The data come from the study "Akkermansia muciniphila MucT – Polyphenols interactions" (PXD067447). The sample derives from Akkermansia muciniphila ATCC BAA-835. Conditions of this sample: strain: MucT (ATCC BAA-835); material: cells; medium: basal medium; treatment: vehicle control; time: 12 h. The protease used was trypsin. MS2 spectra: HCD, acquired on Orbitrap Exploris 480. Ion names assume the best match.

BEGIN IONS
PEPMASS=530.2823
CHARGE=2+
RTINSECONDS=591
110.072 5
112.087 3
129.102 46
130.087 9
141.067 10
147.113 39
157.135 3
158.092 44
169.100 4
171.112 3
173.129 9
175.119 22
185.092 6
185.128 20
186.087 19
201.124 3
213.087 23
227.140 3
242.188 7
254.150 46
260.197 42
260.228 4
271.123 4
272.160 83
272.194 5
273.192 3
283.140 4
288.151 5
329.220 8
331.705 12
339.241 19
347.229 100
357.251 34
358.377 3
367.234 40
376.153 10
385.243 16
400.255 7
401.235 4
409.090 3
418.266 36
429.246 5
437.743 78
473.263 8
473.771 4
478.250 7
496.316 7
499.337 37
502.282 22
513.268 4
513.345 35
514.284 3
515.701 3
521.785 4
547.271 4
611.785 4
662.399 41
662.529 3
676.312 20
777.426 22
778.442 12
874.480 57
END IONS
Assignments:
imm(R-NH3)	112.087
a2	158.092
y1	175.119
b2	186.087
b3	283.140
y5++	331.705
internal PDY	376.153
y7++	437.743
y8++	473.263
y4	499.337
y5	662.399
y6	777.426
y7	874.480
Matches:
1) NAPDYPVKR, 99%
Formula: C47H74N14O14
Theoretical neutral mass: 1058.5509 Da
Error: -0.8 ppm
Share of listed intensity explained: 31%
Cleavages seen: 6 of 8
Observed mass: 1058.550 Da